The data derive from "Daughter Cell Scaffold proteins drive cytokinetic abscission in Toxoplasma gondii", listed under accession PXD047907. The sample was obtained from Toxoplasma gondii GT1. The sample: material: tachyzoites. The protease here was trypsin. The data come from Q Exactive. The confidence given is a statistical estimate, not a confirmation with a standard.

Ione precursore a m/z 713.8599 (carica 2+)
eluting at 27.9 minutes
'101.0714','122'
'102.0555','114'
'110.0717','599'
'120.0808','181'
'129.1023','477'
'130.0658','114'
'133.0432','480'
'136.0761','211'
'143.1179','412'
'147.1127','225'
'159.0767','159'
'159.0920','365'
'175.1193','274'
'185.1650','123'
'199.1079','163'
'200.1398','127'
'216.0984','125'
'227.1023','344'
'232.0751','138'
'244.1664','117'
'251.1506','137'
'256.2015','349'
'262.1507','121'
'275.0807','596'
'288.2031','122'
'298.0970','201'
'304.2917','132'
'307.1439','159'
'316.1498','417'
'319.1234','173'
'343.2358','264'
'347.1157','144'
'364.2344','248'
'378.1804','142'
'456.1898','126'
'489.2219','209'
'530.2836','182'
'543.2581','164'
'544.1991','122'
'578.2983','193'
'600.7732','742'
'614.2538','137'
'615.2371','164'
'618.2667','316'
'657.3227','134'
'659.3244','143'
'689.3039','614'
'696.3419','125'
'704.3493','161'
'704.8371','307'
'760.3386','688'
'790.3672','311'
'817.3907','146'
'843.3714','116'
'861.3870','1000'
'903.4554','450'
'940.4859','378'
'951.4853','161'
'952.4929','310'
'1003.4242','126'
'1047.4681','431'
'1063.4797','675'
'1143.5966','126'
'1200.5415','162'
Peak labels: 102.06 is imm(E), 110.07 is imm(H), 120.08 is imm(F), 133.04 is imm(C(cam)), 175.12 is y1, 364.23 is b3, 530.28 is y4, 600.77 is y9++, 657.32 is y10++, 659.32 is y5, 790.37 is y6, 903.46 is y7, 1063.48 is y8, 1200.54 is y9
Call: ILHC[Carbamidomethyl]IMEHAFR (99%)
Modifications: carbamidomethylation on C4 | Monoisotopic mass: 1425.7009 Da | Error: +3.0 ppm | Matched intensity: 28% | Backbone bonds with an ion: 8 of 10 | Source protein: glycine--tRNA ligase (TGGT1_256990, S7UYX0) | Position in protein: 624-634 | Organism: Toxoplasma gondii | Measured neutral mass: 1425.705 Da